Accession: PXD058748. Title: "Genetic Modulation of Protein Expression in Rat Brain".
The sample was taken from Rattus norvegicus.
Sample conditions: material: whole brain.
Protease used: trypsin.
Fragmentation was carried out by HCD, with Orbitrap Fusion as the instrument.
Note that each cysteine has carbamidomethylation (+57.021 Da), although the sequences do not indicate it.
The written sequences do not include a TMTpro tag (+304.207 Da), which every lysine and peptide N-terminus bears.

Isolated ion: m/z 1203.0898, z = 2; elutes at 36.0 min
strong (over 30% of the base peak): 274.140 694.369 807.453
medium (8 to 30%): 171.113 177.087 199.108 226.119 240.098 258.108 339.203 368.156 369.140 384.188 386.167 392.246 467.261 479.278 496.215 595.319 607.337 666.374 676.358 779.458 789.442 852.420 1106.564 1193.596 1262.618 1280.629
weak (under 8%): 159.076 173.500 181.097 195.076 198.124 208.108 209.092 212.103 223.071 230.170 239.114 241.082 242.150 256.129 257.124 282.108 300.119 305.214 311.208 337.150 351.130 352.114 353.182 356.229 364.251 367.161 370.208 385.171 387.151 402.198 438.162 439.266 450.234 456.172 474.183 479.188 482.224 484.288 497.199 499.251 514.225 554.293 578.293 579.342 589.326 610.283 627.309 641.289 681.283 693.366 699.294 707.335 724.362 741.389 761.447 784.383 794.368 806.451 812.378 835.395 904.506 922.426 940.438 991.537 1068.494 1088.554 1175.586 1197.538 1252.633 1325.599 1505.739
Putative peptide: SSQSLPSDSSPQLQQEQPTG
P(correct): 99%
Share of listed intensity explained: 79% | Backbone bonds with an ion: 14 of 19 | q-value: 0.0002 | Protein: Synaptojanin-1 (Synj1, Q62910) | Residues: 1289-1308 | Protein's organism: Rattus norvegicus | Measured neutral mass: 2404.165 Da
Labelled peaks: 177.087 y2, 274.140 y3, 402.198 y4, 392.246 b1, 479.278 b2, 607.337 b3, 694.369 b4, 807.453 b5, 904.506 b6, 991.537 b7, 1106.564 b8, 1193.596 b9, 1280.629 b10, 1505.739 b12, 159.076 y2-H2O, 256.129 y3-H2O, 384.188 y4-H2O, 385.171 y4-NH3, 641.289 y6-H2O, 589.326 b3-H2O, 676.358 b4-H2O, 789.442 b5-H2O, 1088.554 b8-H2O, 1175.586 b9-H2O, 1262.618 b10-H2O, 364.251 a1, 579.342 a3, 666.374 a4, 779.458 a5, 1252.633 a10, 171.113 internal PT-CO, 181.097 internal PT-H2O, 198.124 internal PQ-CO, 199.108 internal PT, 226.119 internal PQ, 240.098 internal QE-H2O, 242.150 internal QL, 257.124 internal QQ, 258.108 internal QE, 282.108 internal PSD-H2O, 300.119 internal PSD, 339.203 internal PQL, 368.156 internal QQE-H2O, 370.208 internal QLQ, 386.167 internal QQE, 387.151 internal PSDS, 467.261 internal PQLQ, 474.183 internal PSDSS, 499.251 internal LQQE, 514.225 internal QQEQ, 595.319 internal PQLQQ, 724.362 internal PQLQQE, 305.214 intact tag